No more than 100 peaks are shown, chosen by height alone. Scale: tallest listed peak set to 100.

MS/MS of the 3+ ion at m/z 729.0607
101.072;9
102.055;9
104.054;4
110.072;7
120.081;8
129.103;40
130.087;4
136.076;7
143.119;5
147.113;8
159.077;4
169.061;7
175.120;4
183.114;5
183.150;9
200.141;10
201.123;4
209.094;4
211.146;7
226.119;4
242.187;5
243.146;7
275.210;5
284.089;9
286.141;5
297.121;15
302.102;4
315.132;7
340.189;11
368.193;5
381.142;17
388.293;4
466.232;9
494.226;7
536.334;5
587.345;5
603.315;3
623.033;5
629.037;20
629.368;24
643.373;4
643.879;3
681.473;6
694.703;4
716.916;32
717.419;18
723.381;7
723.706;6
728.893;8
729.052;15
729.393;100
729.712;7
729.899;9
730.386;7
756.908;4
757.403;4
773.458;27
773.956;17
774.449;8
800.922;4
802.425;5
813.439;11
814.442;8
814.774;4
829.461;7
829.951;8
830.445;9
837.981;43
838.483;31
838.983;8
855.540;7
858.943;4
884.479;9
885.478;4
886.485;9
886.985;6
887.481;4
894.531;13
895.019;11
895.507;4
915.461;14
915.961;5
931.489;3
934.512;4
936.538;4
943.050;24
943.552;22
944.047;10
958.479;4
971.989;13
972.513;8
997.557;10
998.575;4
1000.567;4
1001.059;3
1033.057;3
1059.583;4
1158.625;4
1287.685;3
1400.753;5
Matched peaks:
147.113	y1+ +K
587.345	y5+
813.439	y7+ +PE
884.479	y8+ +A
997.557	y9+ +L
829.951	y14++
886.485	y15++ +L
315.132	b3+ +EGQ
129.103	y1-H2O+
130.087	y1-NH3+
169.061	b2-H2O+
297.121	b3-H2O+
757.403	b7-H2O+
102.055	a1+
159.077	a2+
723.381	parent-NH3+++
101.072	Q immonium
110.072	H immonium
120.081	F immonium
136.076	Y immonium
814.442	y7+ 13C
830.445	y14++ 13C
885.478	y8+ 13C
886.985	y15++ 13C
887.481	y15++ 13C2
ID: EGQVLFTYLHLAPEPELTK
Estimated probability: 0.99
PTMs: none
Elemental formula: C102H157N23O30
Monoisotopic mass: 2184.1467 Da
Explained intensity: 22%
Backbone bonds with an ion: 8 of 18
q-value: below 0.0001
Protein: Alanine dehydrogenase (DEACI_2540, A0A8S0WGR0)
Protein positions: 86-104
Precursor neutral mass: 2184.160 Da
Order taken from the database: E1-Q3, F6-H10, P13-E14, P15-T18

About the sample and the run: The sample was prepared from Acididesulfobacillus acetoxydans. Proteins were proteolysed with trypsin. Fragment spectra were generated by HCD and measured on Orbitrap Exploris 480.